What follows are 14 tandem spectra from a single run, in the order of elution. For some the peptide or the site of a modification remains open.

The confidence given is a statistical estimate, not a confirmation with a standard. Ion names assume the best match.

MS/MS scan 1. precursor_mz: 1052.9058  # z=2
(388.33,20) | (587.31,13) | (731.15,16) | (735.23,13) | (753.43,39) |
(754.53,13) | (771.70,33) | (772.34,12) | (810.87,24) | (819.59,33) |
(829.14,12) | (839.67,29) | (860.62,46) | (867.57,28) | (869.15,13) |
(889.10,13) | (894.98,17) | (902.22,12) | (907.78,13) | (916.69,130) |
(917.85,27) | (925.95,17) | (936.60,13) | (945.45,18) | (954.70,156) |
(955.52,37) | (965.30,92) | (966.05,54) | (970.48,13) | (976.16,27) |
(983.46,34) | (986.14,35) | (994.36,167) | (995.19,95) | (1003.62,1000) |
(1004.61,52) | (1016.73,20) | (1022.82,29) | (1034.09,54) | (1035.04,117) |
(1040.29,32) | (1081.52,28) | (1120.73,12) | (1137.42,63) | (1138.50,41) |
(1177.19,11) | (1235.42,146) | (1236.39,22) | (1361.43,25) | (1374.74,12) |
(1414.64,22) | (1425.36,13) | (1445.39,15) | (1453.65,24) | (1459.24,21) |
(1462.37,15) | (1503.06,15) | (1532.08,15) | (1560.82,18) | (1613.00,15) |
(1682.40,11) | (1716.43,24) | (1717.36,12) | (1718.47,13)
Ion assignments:
m/z 388.33: y4
m/z 1081.52: y10
m/z 1235.42: y12 +PG
m/z 965.30: y20++
m/z 1716.43: b18
m/z 983.46: y10-H3PO4
m/z 1040.29: y11-H3PO4
m/z 1137.42: y12-H3PO4
m/z 1361.43: y14-H3PO4
m/z 810.87: y17-H3PO4++
m/z 839.67: y18-H3PO4++
m/z 916.69: y19++ or y20-H3PO4++
m/z 1003.62: precursor-H3PO4++
m/z 1236.39: y12 iso1
m/z 1717.36: b18 iso1
Peptide call: SSPGGASTGS(+79.97)PGPGS(+79.97)QEDVGGR selected as M+1, probability 80% or SSPGGAS(+79.97)TGSPGPGS(+79.97)QEDVGGR selected as M+1, probability 10% or SSPGGAST(+79.97)GSPGPGS(+79.97)QEDVGGR selected as M+1, probability 5%
The doubt is over which residue is modified.
Source protein: Microtubule cross-linking factor 1 (Mtcl1, Q3UHU5) | Position in protein: 276-297 | Species: Mus musculus

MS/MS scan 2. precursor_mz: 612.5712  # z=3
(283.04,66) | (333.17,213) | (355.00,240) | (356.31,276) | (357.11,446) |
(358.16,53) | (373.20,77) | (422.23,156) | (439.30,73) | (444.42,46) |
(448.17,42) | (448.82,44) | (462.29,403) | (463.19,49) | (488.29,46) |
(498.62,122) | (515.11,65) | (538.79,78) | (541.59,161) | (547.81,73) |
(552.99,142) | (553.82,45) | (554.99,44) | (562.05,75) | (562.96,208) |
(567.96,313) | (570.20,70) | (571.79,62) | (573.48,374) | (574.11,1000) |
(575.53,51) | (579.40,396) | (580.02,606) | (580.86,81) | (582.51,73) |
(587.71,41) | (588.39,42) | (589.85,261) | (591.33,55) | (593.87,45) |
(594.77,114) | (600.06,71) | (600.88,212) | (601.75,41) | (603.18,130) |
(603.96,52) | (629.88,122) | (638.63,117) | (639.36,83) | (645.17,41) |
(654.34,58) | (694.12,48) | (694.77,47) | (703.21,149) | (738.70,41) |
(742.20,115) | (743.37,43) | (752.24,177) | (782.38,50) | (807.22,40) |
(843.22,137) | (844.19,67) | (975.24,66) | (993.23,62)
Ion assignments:
m/z 333.17: y3 +GTR
m/z 462.29: y4 +E
m/z 742.20: y6 +S(+79.97)L
m/z 843.22: y7 +T
m/z 422.23: y7++
m/z 807.22: b7
m/z 993.23: b9 +SV
m/z 547.81: b10++ +T
m/z 752.24: b13++ +S(+79.97)LE
m/z 373.20: y7-H3PO4++
m/z 645.17: b5-H2O
m/z 283.04: b5-H3PO4++
m/z 355.00: b7-H3PO4++
m/z 498.62: b10-H3PO4++
m/z 582.51: b11-H3PO4++
m/z 638.63: b12-H3PO4++
m/z 782.38: b15-H3PO4++
m/z 703.21: b13-H3PO4++ or b6-NH3
m/z 580.02: precursor-H3PO4+++
m/z 463.19: y4 iso1
m/z 743.37: y6 iso1
m/z 844.19: y7 iso1
Peptide call: S(+79.97)RTAS(+79.97)GSSVTS(+79.97)LEGTR, probability 25% or S(+79.97)RT(+79.97)ASGSSVTS(+79.97)LEGTR, probability 15% or SRT(+79.97)AS(+79.97)GSSVTS(+79.97)LEGTR, probability 15% or SRTAS(+79.97)GS(+79.97)SVTS(+79.97)LEGTR, probability 10%
The doubt is over which residue is modified.

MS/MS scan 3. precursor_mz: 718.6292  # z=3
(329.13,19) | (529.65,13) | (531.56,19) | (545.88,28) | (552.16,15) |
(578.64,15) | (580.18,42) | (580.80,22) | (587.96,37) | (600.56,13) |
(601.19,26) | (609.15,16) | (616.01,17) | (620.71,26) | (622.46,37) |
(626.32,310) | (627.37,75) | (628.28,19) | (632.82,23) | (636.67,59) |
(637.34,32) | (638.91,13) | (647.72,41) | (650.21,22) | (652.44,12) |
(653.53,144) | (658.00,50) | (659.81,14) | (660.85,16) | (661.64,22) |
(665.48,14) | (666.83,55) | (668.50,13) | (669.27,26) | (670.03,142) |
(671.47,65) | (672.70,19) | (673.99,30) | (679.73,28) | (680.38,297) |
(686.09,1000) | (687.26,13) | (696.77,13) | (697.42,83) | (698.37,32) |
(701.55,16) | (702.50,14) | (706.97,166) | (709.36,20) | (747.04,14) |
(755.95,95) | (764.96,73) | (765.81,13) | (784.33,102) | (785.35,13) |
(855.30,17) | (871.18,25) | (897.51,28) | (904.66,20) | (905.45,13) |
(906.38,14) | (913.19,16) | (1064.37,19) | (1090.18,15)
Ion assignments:
m/z 626.32: y6
m/z 697.42: y7 +A
m/z 784.33: y8 +S
m/z 897.51: y9 +L
m/z 545.88: b11++
m/z 669.27: y14-H3PO4++
m/z 580.18: b12-H3PO4++
m/z 636.67: b13-H3PO4++
m/z 755.95: b15-H2O++
m/z 680.38: b14-H3PO4++ or y7-NH3
m/z 686.09: precursor-H3PO4+++
m/z 627.37: y6 iso1
m/z 698.37: y7 iso1
m/z 785.35: y8 iso1
Peptide call: AAGGS(+79.97)S(+79.97)QGSRAS(+79.97)LSAPTVGPR, probability 40% or AAGGS(+79.97)SQGS(+79.97)RAS(+79.97)LSAPTVGPR, probability 15% or AAGGS(+79.97)S(+79.97)QGS(+79.97)RASLSAPTVGPR, probability 15% or AAGGSS(+79.97)QGS(+79.97)RAS(+79.97)LSAPTVGPR, probability 15%
The doubt is over which residue is modified.
Source protein: Non-structural maintenance of chromosomes element 3 homolog (Nsmce3, Q9CPR8) | Position in protein: 34-54 | Species: Mus musculus

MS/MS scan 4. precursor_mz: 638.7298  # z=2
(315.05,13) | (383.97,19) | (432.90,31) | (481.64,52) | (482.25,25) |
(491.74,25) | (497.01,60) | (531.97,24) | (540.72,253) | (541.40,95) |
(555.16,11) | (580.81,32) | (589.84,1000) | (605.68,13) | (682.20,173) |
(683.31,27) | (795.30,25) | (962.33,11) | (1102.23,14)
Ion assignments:
m/z 682.20: y5
m/z 795.30: y6 +I
m/z 962.33: y7 +S(+79.97)
m/z 481.64: y7++
m/z 315.05: b2 +S(+79.97)F
m/z 1102.23: b8
m/z 432.90: y7-H3PO4++
m/z 383.97: b3-H3PO4
m/z 497.01: b4-H3PO4
m/z 589.84: precursor-H3PO4++
m/z 683.31: y5 iso1
Peptide call: S(+79.97)FS(+79.97)IS(+79.97)PSRR, probability 60% or S(+79.97)FS(+79.97)ISPS(+79.97)RR, probability 20% or S(+79.97)FSIS(+79.97)PS(+79.97)RR, probability 15%
The doubt is over which residue is modified.
Source protein: Protein SON (Son, Q9QX47) | Position in protein: 1973-1981 | Species: Mus musculus

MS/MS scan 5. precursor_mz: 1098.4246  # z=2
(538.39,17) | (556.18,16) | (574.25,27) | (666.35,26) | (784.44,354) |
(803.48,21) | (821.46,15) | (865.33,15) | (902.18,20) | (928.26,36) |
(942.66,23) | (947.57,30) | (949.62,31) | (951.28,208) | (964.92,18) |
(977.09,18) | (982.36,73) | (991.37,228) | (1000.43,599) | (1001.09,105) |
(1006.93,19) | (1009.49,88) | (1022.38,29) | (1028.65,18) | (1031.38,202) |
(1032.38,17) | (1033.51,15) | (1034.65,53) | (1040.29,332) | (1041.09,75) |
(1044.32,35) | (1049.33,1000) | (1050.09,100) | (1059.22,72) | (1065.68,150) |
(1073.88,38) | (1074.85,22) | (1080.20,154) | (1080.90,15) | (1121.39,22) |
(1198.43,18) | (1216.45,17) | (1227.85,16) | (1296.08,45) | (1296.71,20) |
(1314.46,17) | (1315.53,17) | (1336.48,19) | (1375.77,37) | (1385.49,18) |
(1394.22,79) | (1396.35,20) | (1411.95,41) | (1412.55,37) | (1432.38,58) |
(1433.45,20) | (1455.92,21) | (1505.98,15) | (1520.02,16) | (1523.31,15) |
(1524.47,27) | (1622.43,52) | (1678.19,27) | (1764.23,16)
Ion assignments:
m/z 574.25: y6
m/z 784.44: y8 +PI
m/z 947.57: y9 +Y
m/z 1034.65: y10 +S
m/z 1121.39: y11 +S
m/z 1375.77: y13 +SS(+79.97)
m/z 1412.55: b12
m/z 1622.43: b14 +PI
m/z 666.35: b6-H3PO4
m/z 1314.46: b12-H3PO4
m/z 1394.22: b12-H2O
m/z 1524.47: b14-H3PO4
m/z 1049.33: precursor-H3PO4++
m/z 1315.53: b12-H3PO4 iso1
Peptide call: S(+79.97)RSSS(+79.97)VGSS(+79.97)SSYPISSAGPR, probability 20% or S(+79.97)RS(+79.97)SSVGS(+79.97)SSSYPISSAGPR, probability 15% or S(+79.97)RSS(+79.97)SVGS(+79.97)SSSYPISSAGPR, probability 15% or S(+79.97)RSSS(+79.97)VGS(+79.97)SSSYPISSAGPR, probability 10%
The doubt is over which residue is modified.

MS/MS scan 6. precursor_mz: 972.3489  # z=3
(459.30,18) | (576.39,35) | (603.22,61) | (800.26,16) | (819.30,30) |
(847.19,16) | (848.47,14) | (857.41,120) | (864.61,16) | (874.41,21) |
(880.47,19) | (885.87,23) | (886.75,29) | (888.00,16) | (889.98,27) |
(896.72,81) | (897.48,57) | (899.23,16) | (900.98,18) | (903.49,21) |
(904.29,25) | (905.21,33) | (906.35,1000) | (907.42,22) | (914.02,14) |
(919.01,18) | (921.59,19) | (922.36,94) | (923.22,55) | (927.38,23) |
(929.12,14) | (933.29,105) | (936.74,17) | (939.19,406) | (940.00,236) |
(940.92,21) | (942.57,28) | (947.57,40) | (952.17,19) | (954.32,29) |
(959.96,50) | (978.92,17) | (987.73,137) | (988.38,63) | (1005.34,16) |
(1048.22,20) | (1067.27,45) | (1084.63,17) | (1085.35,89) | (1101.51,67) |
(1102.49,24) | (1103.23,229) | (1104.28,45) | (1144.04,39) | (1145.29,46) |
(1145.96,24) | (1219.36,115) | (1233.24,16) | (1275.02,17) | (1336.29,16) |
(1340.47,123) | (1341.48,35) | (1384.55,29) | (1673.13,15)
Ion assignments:
m/z 819.30: y7
m/z 906.35: y15++
m/z 987.73: y16++ +Y
m/z 1145.29: y19++ +SDL
m/z 1103.23: b10
m/z 1048.22: b18++
m/z 1340.47: y23-H2O++
m/z 922.36: b9-H2O
m/z 1085.35: b10-H2O
m/z 857.41: y15-H3PO4++ or y14++
m/z 1219.36: y11-H3PO4 or b21++
m/z 939.19: precursor-H3PO4+++
m/z 923.22: b9-H2O iso1
Peptide call: ESTGSYSDLYPDS(+79.97)DDS(+79.97)SEDQVENSK selected as M+1, probability 35% or ESTGSYSDLYPDS(+79.97)DDSS(+79.97)EDQVENSK selected as M+1, probability 30% or ESTGSYSDLYPDSDDS(+79.97)S(+79.97)EDQVENSK selected as M+1, probability 20%
The doubt is over which residue is modified.
Source protein: Ubiquitin carboxyl-terminal hydrolase 34 (Usp34, Q6ZQ93) | Position in protein: 1494-1518 | Species: Mus musculus

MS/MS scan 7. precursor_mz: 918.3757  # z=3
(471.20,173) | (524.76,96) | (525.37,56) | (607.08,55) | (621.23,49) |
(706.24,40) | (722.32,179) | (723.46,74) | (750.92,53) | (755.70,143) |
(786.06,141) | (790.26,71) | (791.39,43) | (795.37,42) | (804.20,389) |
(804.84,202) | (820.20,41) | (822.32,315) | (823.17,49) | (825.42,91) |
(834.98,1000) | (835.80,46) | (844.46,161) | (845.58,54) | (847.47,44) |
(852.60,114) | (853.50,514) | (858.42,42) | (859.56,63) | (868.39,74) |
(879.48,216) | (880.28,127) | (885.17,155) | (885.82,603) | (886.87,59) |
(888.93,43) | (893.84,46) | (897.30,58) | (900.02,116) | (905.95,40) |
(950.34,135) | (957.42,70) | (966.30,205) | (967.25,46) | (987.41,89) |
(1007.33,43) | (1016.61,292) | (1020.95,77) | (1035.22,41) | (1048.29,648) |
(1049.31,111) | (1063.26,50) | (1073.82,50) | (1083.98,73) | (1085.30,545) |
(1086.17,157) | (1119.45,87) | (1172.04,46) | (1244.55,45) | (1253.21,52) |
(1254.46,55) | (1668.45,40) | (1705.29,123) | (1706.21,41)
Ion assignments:
m/z 471.20: y5
m/z 822.32: y8 +PSS(+79.97)
m/z 1048.29: y10 +PE
m/z 524.76: y10++
m/z 1119.45: y11 +A
m/z 750.92: y14++ +SM(+15.99)F
m/z 1668.45: y16 +PA
m/z 834.98: y16++
m/z 1016.61: y19++ +S(+79.97)PV
m/z 1073.82: y20++ +D
m/z 1172.04: y22++ +PV
m/z 607.08: b5
m/z 722.32: b6 +D
m/z 1085.30: b9 +S(+79.97)PV
m/z 853.50: b15++
m/z 1254.46: b23++
m/z 621.23: y6-NH3
m/z 950.34: y10-H3PO4
m/z 1007.33: y19-H2O++
m/z 987.41: b9-H3PO4
m/z 804.84: b15-H3PO4++
m/z 844.46: b15-H2O++
m/z 957.42: b17-H2O++
m/z 786.06: y16-H3PO4++ or y15++
m/z 966.30: b17++ or b18-H3PO4++
m/z 885.82: precursor-H3PO4+++
m/z 723.46: b6 iso1
m/z 823.17: y8 iso1
m/z 1049.31: y10 iso1
m/z 1086.17: b9 iso1
Peptide call: SRS(+79.97)PVDS(+79.97)PVPASM(+15.99)FAPEPSS(+79.97)PGAAR, probability 70% or SRS(+79.97)PVDS(+79.97)PVPASM(+15.99)FAPEPS(+79.97)SPGAAR, probability 10% or S(+79.97)RSPVDS(+79.97)PVPASM(+15.99)FAPEPSS(+79.97)PGAAR, probability 10%
The doubt is over which residue is modified.
Source protein: GTP-binding protein 1 (Gtpbp1, O08582) | Position in protein: 6-30 | Species: Mus musculus

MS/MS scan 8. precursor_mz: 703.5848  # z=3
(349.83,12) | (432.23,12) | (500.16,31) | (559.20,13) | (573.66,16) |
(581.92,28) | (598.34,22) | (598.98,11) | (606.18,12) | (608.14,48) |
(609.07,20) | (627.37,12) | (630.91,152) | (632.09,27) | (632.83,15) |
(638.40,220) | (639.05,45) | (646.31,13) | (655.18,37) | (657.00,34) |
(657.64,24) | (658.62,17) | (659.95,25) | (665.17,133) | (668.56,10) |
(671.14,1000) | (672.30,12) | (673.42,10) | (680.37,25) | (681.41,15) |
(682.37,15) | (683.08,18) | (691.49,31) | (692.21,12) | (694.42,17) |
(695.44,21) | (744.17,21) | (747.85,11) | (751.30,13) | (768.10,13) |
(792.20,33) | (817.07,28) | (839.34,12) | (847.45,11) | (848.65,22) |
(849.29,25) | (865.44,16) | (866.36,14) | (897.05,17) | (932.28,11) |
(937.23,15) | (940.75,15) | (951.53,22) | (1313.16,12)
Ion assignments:
m/z 500.16: y4
m/z 630.91: y10++
m/z 792.20: y12++ +S(+79.97)R
m/z 849.29: b6
m/z 680.37: y6-H2O
m/z 581.92: y10-H3PO4++
m/z 817.07: y13-H3PO4++
m/z 598.34: y14-H3PO4+++
m/z 657.00: b10-H3PO4++
m/z 665.17: a5
m/z 671.14: precursor-H3PO4+++
Peptide call: MSC(+57.02)FS(+79.97)RPS(+79.97)MS(+79.97)PTPLDR, probability 50% or MS(+79.97)C(+57.02)FSRPS(+79.97)MS(+79.97)PTPLDR, probability 20% or MSC(+57.02)FS(+79.97)RPSMS(+79.97)PT(+79.97)PLDR, probability 10% or MSC(+57.02)FS(+79.97)RPS(+79.97)MSPT(+79.97)PLDR, probability 5%
The doubt is over which residue is modified.
Source protein: Serine/arginine repetitive matrix protein 2 (Srrm2, Q8BTI8) | Position in protein: 2066-2081 | Species: Mus musculus

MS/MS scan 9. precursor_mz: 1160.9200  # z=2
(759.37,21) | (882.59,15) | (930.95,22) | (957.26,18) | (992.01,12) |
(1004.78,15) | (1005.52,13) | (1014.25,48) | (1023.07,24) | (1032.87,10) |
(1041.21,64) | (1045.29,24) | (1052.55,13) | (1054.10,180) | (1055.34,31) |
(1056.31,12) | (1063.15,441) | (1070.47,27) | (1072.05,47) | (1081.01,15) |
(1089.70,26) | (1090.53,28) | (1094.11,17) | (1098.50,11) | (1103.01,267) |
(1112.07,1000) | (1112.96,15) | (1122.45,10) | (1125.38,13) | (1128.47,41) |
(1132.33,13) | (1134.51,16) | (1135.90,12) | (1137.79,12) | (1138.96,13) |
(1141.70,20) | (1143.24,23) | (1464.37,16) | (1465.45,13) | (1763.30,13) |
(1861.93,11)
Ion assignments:
m/z 759.37: y6
m/z 1070.47: y9-H3PO4
m/z 1464.37: b12-H3PO4
m/z 1112.07: precursor-H3PO4++
m/z 1465.45: b12-H3PO4 iso1
Peptide call: TGWDT(+79.97)S(+79.97)ESELS(+79.97)EGELERR, probability 35% or TGWDTS(+79.97)ES(+79.97)ELS(+79.97)EGELERR, probability 20% or TGWDT(+79.97)SES(+79.97)ELS(+79.97)EGELERR, probability 15% or TGWDT(+79.97)S(+79.97)ES(+79.97)ELSEGELERR, probability 5%
The doubt is over which residue is modified.

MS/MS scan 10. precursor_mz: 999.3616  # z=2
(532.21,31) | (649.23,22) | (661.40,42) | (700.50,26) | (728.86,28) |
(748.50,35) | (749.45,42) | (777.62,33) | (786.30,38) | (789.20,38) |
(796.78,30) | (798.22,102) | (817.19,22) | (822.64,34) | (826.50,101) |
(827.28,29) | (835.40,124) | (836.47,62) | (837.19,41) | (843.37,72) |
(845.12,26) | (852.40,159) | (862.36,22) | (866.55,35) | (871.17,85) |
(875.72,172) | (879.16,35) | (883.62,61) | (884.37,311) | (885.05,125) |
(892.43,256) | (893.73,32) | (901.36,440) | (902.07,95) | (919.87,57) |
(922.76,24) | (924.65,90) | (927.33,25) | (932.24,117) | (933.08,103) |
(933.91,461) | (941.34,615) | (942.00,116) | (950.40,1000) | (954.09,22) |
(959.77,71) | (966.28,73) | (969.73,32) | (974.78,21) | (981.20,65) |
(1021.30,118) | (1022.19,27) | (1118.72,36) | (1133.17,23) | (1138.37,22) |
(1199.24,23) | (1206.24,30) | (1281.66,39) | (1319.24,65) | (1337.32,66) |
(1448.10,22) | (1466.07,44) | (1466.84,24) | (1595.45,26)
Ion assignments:
m/z 532.21: y5
m/z 661.40: y6 +E
m/z 1206.24: b9
m/z 1337.32: b10 +M
m/z 1595.45: b12 +EE
m/z 798.22: b12++
m/z 884.37: b14++ +GD
m/z 933.91: b15++ +V
m/z 1021.30: b8-H3PO4
m/z 835.40: b14-H3PO4++
m/z 885.05: b15-H3PO4++
m/z 950.40: precursor-H3PO4++
m/z 1022.19: b8-H3PO4 iso1
Peptide call: ASS(+79.97)RRS(+79.97)S(+79.97)FSMEEGDVL, probability 20% or AS(+79.97)S(+79.97)RRSS(+79.97)FSMEEGDVL, probability 20% or AS(+79.97)SRRS(+79.97)S(+79.97)FSMEEGDVL, probability 10% or ASS(+79.97)RRS(+79.97)SFS(+79.97)MEEGDVL, probability 10%
The doubt is over which residue is modified.

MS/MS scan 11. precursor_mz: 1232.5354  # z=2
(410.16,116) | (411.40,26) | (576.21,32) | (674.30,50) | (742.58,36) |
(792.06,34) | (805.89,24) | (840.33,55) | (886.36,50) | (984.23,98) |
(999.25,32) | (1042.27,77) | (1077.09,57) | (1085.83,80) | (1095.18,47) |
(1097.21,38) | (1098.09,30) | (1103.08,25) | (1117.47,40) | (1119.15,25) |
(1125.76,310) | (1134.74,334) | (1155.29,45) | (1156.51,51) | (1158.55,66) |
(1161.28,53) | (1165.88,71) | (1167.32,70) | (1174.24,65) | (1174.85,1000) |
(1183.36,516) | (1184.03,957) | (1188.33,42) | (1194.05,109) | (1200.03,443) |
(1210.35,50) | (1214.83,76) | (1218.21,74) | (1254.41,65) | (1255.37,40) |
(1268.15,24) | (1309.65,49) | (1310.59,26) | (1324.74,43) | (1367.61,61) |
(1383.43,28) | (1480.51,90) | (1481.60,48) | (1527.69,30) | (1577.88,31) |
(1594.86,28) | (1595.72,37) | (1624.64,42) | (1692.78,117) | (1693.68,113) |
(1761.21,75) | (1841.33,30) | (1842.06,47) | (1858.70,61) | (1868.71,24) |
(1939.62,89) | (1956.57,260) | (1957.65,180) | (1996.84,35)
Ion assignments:
m/z 840.33: y7
m/z 1042.27: y9 +SD
m/z 1155.29: y10 +L
m/z 1254.41: y11 +V
m/z 1367.61: y12 +I
m/z 1480.51: y13 +I
m/z 1595.72: y14 +D
m/z 1692.78: y15 +P
m/z 1956.57: y17 +PS(+79.97)
m/z 1125.76: y19++ +LT(+79.97)
m/z 984.23: b8
m/z 1097.21: b9 +I
m/z 1210.35: b10 +I
m/z 1309.65: b11 +V
m/z 1624.64: b14 +LSD
m/z 1156.51: y11-H3PO4
m/z 1594.86: y15-H3PO4
m/z 1858.70: y17-H3PO4
m/z 1939.62: y17-NH3
m/z 1077.09: y19-H3PO4++
m/z 410.16: b4-H3PO4
m/z 674.30: b6-H3PO4
m/z 886.36: b8-H3PO4
m/z 999.25: b9-H3PO4
m/z 1324.74: b12-H3PO4
m/z 1184.03: precursor-H3PO4++
m/z 1098.09: b9 iso1
m/z 1255.37: y11 iso1
m/z 1310.59: b11 iso1
m/z 1693.68: y15 iso1
m/z 1957.65: y17 iso1
Peptide call: GRLT(+79.97)PS(+79.97)PDIIVLSDNEASS(+79.97)PR, probability 75% or GRLT(+79.97)PS(+79.97)PDIIVLSDNEAS(+79.97)SPR, probability 20%
The doubt is over which residue is modified.
Source protein: Transcriptional repressor p66-beta (Gatad2b, Q8VHR5) | Position in protein: 118-138 | Species: Mus musculus

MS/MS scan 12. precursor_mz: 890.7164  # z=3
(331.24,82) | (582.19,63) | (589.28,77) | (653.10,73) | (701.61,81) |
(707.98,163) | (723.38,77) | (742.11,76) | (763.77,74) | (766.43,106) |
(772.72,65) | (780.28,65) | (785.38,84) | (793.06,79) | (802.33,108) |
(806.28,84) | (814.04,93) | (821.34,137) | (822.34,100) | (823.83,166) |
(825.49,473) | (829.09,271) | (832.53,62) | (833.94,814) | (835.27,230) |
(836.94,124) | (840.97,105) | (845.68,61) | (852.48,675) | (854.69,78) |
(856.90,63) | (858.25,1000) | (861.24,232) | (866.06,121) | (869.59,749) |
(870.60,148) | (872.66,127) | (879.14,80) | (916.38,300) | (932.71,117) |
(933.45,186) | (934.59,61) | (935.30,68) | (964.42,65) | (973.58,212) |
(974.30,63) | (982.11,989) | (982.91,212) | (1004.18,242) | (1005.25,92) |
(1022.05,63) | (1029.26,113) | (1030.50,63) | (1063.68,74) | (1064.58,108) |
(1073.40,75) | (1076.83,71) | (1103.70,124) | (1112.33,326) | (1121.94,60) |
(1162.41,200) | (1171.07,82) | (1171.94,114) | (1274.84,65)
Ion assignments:
m/z 331.24: y3 +VGR
m/z 802.33: y8
m/z 916.38: y9 +N
m/z 1029.26: y10 +L
m/z 653.10: y12++ +EF
m/z 701.61: y13++ +P
m/z 833.94: y15++ +PS(+79.97)
m/z 869.59: y16++ +A
m/z 982.11: y18++ +PK
m/z 1112.33: y20++ +PY
m/z 707.98: b5
m/z 1004.18: b8 +PKA
m/z 821.34: b13++
m/z 772.72: b13-H3PO4++
m/z 1121.94: b20-H3PO4++
m/z 1073.40: a9
m/z 829.09: b14-H3PO4++ or y22-H2O+++
m/z 835.27: b7-H3PO4 or y22+++
m/z 858.25: precursor-H3PO4+++
m/z 1005.25: b8 iso1
Peptide call: S(+79.97)LS(+79.97)PYPKAPS(+79.97)PEFLNGNNSVVGR, probability 80% or SLS(+79.97)PY(+79.97)PKAPS(+79.97)PEFLNGNNSVVGR, probability 10%
The doubt is over which residue is modified.
Source protein: Synaptonemal complex protein 2 (Sycp2, Q9CUU3) | Position in protein: 1115-1137 | Species: Mus musculus

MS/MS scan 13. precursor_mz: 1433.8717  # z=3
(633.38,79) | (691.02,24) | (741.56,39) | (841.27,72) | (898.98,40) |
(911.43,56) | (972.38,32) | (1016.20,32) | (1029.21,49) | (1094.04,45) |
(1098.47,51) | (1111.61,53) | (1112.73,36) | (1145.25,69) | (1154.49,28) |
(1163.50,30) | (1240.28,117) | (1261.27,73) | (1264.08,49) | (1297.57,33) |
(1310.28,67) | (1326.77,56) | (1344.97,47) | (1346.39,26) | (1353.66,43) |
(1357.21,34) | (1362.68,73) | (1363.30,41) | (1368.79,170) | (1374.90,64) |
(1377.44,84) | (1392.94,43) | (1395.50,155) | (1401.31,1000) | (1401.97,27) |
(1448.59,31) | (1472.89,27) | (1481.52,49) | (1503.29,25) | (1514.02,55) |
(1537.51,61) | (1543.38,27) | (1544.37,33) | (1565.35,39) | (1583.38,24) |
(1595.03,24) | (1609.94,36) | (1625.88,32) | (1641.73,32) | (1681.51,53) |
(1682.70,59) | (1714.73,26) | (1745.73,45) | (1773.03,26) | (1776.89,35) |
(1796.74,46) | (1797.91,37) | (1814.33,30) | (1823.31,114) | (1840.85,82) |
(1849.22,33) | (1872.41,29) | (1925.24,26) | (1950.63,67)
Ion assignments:
m/z 911.43: y7
m/z 1111.61: y9 +AE
m/z 1240.28: y10 +E
m/z 1353.66: y11 +L
m/z 1796.74: y15
m/z 1872.41: y31++
m/z 741.56: b7
m/z 1098.47: b10 +LED
m/z 1595.03: b27++
m/z 1776.89: b30++ +AEY
m/z 1823.31: y31-H3PO4++
m/z 1261.27: b22-H3PO4++
m/z 1344.97: b24-H3PO4++
m/z 1481.52: b26-H3PO4++
m/z 1849.22: b32-H3PO4++
m/z 1401.31: precursor-H3PO4+++
m/z 1112.73: y9 iso1
m/z 1797.91: y15 iso1
Peptide call: EAAERPSLEDS(+79.97)DLS(+79.97)DS(+79.97)GDELM(+15.99)DPAC(+57.02)LEAEYDQGLC(+57.02)R, probability 75% or EAAERPS(+79.97)LEDSDLS(+79.97)DS(+79.97)GDELM(+15.99)DPAC(+57.02)LEAEYDQGLC(+57.02)R, probability 10%
The doubt is over which residue is modified.
Source protein: Non-structural maintenance of chromosomes element 4 (Nsmce4a, G3XA30) | Position in protein: 45-80 | Species: Mus musculus

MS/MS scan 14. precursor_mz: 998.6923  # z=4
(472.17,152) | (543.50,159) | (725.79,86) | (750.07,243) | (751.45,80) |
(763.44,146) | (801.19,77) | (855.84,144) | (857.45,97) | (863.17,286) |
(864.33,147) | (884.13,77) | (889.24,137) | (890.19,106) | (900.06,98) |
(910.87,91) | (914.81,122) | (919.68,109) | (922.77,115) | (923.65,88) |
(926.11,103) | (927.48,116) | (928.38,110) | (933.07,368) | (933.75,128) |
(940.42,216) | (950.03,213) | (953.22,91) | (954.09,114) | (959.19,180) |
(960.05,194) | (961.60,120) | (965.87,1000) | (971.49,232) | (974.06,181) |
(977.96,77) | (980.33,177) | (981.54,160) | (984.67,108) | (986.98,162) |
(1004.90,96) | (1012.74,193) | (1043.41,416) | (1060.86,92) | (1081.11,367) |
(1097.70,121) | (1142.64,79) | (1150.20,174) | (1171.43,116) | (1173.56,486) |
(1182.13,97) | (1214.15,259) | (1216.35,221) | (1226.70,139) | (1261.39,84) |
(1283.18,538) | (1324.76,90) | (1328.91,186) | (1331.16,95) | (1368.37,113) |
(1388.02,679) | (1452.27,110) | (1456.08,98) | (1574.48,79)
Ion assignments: -
Peptide call: unassigned

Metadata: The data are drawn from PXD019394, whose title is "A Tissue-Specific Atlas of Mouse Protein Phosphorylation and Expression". Taxon: Mus musculus. Sample conditions: run type: fraction series; material: testis; extract: phosphopeptides, SCX-IMAC enrichment; fraction: 2. Proteolytic enzyme: trypsin. Peptides were fragmented with CID and the spectra were recorded on LTQ Orbitrap. The fragment scans are low resolution (about ±0.5 m/z).